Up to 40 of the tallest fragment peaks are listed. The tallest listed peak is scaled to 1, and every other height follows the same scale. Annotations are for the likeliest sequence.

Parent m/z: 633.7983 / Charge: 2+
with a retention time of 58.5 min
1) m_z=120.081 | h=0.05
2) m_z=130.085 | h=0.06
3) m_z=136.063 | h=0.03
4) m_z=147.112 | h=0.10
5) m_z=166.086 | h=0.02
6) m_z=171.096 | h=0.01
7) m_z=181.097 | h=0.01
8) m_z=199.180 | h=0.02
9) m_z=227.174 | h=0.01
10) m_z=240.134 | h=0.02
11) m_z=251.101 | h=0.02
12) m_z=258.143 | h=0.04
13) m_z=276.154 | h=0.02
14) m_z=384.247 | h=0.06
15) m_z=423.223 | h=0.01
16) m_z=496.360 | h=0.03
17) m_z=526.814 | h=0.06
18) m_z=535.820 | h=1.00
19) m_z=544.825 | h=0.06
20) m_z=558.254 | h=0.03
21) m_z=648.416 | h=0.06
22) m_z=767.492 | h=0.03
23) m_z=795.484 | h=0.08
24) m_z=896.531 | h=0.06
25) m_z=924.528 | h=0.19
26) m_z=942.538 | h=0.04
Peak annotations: 147.112 -> y1, 276.154 -> y2, 423.223 -> y3, 227.174 -> b2, 496.360 -> b4, 130.085 -> y1-NH3, 258.143 -> y2-H2O, 199.180 -> a2, 120.081 -> imm F
First choice: ILRLS[Phospho]T[Phospho]FEK
Conf.: very high
Close rivals: -
Modified residues: phosphorylation on S5 and phosphorylation on T6 | Elemental formula: C51H89N13O20P2 | Monoisotopic mass: 1265.5822 Da | Matched intensity: 17% | Bonds covered: 5 of 8 | Protein match: Serine/threonine-protein kinase 10 (STK10, O94804) | Position in protein: 9-17 | Measured neutral mass: 1265.582 Da

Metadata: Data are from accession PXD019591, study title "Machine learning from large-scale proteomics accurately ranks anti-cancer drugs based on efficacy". Species of origin: Homo sapiens. Sample conditions: material: cancer cell line. Protease: trypsin. Acquisition was done on Q Exactive Plus.